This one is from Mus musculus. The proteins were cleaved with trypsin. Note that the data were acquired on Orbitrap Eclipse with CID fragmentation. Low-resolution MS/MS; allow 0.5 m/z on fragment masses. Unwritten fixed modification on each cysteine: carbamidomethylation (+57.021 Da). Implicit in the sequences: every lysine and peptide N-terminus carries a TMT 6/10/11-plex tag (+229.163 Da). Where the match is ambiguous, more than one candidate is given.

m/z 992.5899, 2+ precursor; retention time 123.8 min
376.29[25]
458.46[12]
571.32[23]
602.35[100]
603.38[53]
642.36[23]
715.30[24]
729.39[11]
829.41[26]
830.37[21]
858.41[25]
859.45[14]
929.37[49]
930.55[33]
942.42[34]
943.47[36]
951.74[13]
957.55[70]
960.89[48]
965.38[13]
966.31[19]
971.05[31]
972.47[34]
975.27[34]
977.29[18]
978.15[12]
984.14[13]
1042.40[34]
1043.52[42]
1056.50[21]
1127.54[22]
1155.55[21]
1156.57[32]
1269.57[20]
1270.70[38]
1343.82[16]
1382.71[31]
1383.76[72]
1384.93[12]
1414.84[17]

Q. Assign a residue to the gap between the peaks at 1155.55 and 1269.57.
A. The gap comes to 114.02. The residue that fits is asparagine (N), residue mass 114.04.

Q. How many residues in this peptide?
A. Residue count: 14.

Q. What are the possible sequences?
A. {"EVLASEAILNIPEK": 0.99}

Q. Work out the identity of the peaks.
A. 376.29: y1, 602.35: y3, 715.30: y4, 829.41: y5, 942.42: y6, 458.46: b2, 571.32: b3, 642.36: b4, 729.39: b5, 858.41: b6, 929.37: b7, 1042.40: b8, 1155.55: b9, 1269.57: b10, 1382.71: b11, 1127.54: a9, 603.38: y3 13C, 859.45: b6 13C, 930.55: b7 13C

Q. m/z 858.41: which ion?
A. The ion b6 accounts for m/z 858.41: the first 6 residues (EVLASE), charge 1+.

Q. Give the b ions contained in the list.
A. b2, b3, b4, b5, b6, b7, b8, b9, b10 and b11.

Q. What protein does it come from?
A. CWF19-like protein 1 (Cwf19l1, Q8CI33), residues 491 to 504.

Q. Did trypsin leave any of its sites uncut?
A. No missed cleavages.